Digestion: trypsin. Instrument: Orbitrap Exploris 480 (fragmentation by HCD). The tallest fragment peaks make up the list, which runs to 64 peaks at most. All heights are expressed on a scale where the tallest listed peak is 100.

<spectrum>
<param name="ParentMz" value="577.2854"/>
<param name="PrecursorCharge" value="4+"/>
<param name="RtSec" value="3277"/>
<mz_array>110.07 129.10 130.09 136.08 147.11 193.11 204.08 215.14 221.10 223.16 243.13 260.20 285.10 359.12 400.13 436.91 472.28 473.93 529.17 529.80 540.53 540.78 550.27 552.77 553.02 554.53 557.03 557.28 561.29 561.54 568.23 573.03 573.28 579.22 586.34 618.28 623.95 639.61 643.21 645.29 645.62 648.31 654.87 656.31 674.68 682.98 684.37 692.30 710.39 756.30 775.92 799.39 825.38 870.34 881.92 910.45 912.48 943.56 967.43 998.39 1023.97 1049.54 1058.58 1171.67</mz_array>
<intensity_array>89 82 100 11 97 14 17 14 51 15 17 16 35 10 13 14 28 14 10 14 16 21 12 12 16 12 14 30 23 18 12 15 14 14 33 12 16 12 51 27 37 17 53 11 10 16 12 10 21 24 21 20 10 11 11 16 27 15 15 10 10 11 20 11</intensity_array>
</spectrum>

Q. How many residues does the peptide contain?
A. 19 residues long.

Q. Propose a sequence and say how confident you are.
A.
1. M[+15.9949]HDENLNQHIDGLRDELIK [0.99]

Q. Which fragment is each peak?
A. 110.07 (immonium H), 129.10 (y(1)-H2O), 130.09 (y(1)-NH3), 147.11 (y(1)), 215.14 (internal EL-CO), 221.10 (b(2)-CH4SO), 243.13 (internal EL), 260.20 (y(2)), 285.10 (b(2)), 359.12 (internal DEN), 400.13 (b(3)), 436.91 (y(11)^3), 472.28 (y(8)^2), 529.17 (b(4)), 529.80 (y(9)^2), 540.53 (y(18)^4), 540.78 (y(18)^4+i), 561.29 (precursor-CH4SO^4), 561.54 (precursor-CH4SO^4+i), 568.23 (b(9)^2), 573.03 (precursor-NH3^4), 573.28 (precursor-NH3^4+i), 579.22 (b(5)-CH4SO), 586.34 (y(10)^2), 643.21 (b(5)), 645.29 (b(16)^3), 645.62 (b(16)^3+i), 654.87 (y(11)^2), 674.68 (y(17)^3), 682.98 (b(17)^3), 692.30 (b(6)-CH4SO), 710.39 (y(12)-NH3^2), 756.30 (b(6)), 775.92 (y(13)^2), 870.34 (b(7)), 943.56 (y(8)), 967.43 (b(16)^2), 1023.97 (b(17)^2), 1058.58 (y(9)), 1171.67 (y(10))